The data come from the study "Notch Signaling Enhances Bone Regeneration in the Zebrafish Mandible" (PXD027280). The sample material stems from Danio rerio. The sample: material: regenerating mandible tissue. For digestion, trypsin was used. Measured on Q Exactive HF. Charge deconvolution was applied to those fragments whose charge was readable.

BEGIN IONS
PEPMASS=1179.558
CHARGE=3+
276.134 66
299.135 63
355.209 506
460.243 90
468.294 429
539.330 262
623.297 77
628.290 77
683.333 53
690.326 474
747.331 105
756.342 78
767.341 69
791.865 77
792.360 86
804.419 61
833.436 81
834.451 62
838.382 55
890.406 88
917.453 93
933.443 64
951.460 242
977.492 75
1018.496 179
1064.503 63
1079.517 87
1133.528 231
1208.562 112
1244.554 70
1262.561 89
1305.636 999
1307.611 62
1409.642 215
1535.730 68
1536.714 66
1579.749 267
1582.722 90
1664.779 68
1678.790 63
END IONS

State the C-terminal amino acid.
Lysine, symbol K.

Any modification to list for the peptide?
Yes. On the peptide: oxidation on M7 and trioxidation on C27.

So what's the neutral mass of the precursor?
With 1.00728 as the proton mass, (m/z − 1.00728) × 3 = 3535.652 Da.

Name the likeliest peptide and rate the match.
FQSSAVM(+15.99)ALQESSEAYLVGLFEDTNLC(+47.98)AIHAK
Assignment confidence: 90%

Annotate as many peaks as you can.
355.209 y3, 468.294 y4, 539.330 y5, 690.326 y6, 917.453 y8, 1018.496 y9, 1133.528 y10, 1262.561 y11, 1409.642 y12, 1579.749 y14, 1678.790 y15, 276.134 b2, 767.341 b7, 838.382 b8, 951.460 b9, 1079.517 b10, 1208.562 b11, 1582.722 b15, 1244.554 y11-H2O, 1535.730 y28-NH3++, 933.443 b9-H2O

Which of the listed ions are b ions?
b2, b7, b8, b9, b10, b11 and b15.

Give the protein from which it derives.
Histone H3-like (si:ch211-113a14.27, A0AC58IZ80), residues 85 to 116.

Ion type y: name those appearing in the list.
y3, y4, y5, y6, y8, y9, y10, y11, y12, y14 and y15.